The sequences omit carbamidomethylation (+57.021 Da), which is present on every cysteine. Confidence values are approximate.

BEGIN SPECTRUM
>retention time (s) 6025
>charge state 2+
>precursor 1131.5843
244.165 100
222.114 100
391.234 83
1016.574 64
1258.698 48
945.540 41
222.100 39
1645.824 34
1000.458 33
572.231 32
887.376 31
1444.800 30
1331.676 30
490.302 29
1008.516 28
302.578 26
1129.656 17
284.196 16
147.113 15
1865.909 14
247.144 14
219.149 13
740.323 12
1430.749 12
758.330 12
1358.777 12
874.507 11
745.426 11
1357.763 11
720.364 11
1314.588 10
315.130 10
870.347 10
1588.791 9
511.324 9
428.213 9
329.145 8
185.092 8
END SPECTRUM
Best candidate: VFPSGSNESVEIAAGDLVVFPK
Confidence: 99%
Molecular formula: C103H160N24O33 | Mass error: -1.7 ppm | Intensity explained: 57% | From protein: (S)-ureidoglycine aminohydrolase cupin domain-containing protein (KK1_007289, A0A151U5K9) | Protein's organism: Cajanus cajan | Residues whose order the peaks leave open: V1-F2, P3-E8, G15-V18
Peaks accounted for: {"147.113": "y1", "185.092": "PS internal", "219.149": "a2", "244.165": "y2", "247.144": "b2", "315.130": "AAGD internal", "329.145": "PSGS internal", "391.234": "y3", "490.302": "y4", "572.231": "PSGSNE internal", "874.507": "y8", "945.540": "y9", "1008.516": "y20²⁺", "1016.574": "y10", "1129.656": "y11", "1258.698": "y12", "1357.763": "y13", "1358.777": "y13 M+1", "1444.800": "y14"}

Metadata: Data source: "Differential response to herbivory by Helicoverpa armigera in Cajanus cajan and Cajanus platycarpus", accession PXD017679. This one is from Cajanus cajan. Leaf proteomes of pod borer susceptible Cajanus cajan and resistant wild relative Cajanus platycarpus are compared after Helicoverpa armigera herbivory. The design likely includes control and herbivore-fed leaves at time points such as 96 h. Conditions of this sample: material: leaf. Protease for the digest: trypsin. Instrument = Q Exactive HF.